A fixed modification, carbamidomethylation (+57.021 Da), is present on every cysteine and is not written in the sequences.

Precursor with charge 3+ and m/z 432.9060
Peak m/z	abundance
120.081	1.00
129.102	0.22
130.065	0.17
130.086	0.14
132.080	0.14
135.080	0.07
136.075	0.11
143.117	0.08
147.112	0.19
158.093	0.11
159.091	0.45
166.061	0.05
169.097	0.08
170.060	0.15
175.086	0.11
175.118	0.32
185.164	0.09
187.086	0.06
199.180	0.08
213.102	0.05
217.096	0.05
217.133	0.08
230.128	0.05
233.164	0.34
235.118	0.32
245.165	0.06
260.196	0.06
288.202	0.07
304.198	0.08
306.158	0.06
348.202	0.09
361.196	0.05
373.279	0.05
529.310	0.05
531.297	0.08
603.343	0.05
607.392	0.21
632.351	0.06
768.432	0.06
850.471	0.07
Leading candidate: LFWAGDPHLIK (99%)
Precursor mass error: -5.0 ppm; Matched intensity: 57%; Bonds covered: 5 of 10; Taxon: Mus musculus; Measured neutral mass: 1295.696 Da
Matched peaks: F immonium = 120.081; y1-H2O = 129.102; y1-NH3 = 130.086; y1 = 147.112; W immonium = 159.091; a2 = 233.164; internal PH = 235.118; y2 = 260.196; y5++ = 304.198; internal PHL = 348.202; y3 = 373.279; y5 = 607.392; y8 = 850.471

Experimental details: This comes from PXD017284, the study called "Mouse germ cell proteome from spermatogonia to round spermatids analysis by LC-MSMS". Material from Mus musculus was analysed. Sample conditions: material: male germ cells; fraction: fraction 5. Digest: trypsin. MS/MS on Q Exactive HF, fragmentation by HCD.